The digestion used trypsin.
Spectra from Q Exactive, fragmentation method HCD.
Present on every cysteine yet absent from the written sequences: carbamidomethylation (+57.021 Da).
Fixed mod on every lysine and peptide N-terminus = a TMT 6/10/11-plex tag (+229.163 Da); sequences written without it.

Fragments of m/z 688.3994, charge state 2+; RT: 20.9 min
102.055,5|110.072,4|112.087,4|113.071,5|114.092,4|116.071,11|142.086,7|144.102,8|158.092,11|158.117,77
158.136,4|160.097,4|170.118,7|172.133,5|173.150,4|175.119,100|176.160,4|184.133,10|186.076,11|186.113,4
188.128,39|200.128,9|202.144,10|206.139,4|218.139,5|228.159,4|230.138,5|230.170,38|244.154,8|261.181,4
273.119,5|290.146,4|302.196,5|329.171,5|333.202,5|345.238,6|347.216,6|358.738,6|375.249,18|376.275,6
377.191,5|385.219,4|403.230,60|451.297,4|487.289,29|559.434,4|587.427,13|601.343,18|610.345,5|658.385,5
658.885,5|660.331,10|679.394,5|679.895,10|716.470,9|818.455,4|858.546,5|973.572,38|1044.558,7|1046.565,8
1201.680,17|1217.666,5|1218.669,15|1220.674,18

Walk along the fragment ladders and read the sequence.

In neutral form, the 2+ precursor at m/z 688.3994 has a mass of 1374.784 Da.

The y ladder begins at 19.018 (water plus a proton) and is read from the C-terminus:
y1 175.119: +156.101 = R
y2 290.146: +115.027 = D
y3 403.230: +113.084 = L/I
y ion 660.331: +257.101 = perhaps A + W, or C(+57.02) + P, or E + Q (order unknown)
Going from the last y ion to the whole peptide (MH+): 715.46 = perhaps E + K(+229.16), after taking off the terminal +229.16 (order unknown)

b ladder, read from the N-terminal end, beginning with a proton (1.007):
b1 587.427: +586.420 = K(+229.16) with the terminal +229.16
b2 716.470: +129.043 = E
b4 858.546: +142.076 = a gap consistent with A + A
b5 973.572: +115.026 = D
b7 1201.680: +228.108 = perhaps D + L/I, or E + V, or M + P (order unknown)
The whole peptide (MH+ - H2O) lies 156.10 above the last b ion, matching R

Reading, N- to C-terminus: KE<142.076>DLDR (unresolved stretches are given as masses). Read L as L or I.

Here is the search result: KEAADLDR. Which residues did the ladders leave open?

AA weighs 142.074, for the gap of 142.076.
Its calculated mass is 1374.787 Da, and the precursor gives 1374.784.

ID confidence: firm, 99%
Labelled peaks:
175.119	y(1)
290.146	y(2)
403.230	y(3)
660.331	y(6)
587.427	b(1)
716.470	b(2)
858.546	b(4)
973.572	b(5)
487.289	b(5) 2+
1201.680	b(7)
601.343	b(7) 2+
158.092	y(1)-NH3
273.119	y(2)-NH3
385.219	y(3)-H2O
559.434	a(1)
679.394	prec-H2O 2+
102.055	imm(E)
112.087	imm(R-NH3)
230.170	tag ion